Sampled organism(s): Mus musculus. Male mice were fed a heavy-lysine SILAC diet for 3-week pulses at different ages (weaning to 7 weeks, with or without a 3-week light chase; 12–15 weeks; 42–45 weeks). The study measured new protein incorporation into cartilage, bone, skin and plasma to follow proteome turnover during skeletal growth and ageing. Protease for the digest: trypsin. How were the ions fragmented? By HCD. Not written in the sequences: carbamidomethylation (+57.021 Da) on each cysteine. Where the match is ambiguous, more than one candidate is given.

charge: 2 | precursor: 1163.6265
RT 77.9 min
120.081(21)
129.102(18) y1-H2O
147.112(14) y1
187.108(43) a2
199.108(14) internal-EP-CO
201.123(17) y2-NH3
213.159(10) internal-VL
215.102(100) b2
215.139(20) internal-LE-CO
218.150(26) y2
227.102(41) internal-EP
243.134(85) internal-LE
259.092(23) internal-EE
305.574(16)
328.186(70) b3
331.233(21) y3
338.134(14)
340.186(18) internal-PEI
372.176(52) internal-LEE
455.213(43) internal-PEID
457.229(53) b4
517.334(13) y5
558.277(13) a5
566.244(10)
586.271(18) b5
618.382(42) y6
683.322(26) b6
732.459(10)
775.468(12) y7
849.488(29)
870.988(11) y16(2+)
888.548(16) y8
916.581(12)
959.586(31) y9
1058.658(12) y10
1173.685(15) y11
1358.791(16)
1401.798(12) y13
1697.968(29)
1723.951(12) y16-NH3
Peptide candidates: {"DVLEEPEIDLDVALR(+0.98)TSVIAK": "very likely, 90%"}
Error: +3.0 ppm | Source protein: Titin (Ttn, A2ASS6) | Protein's organism: Mus musculus | Residues whose order the peaks leave open: D1-V2, E7-I8, D9-L10, S17-V18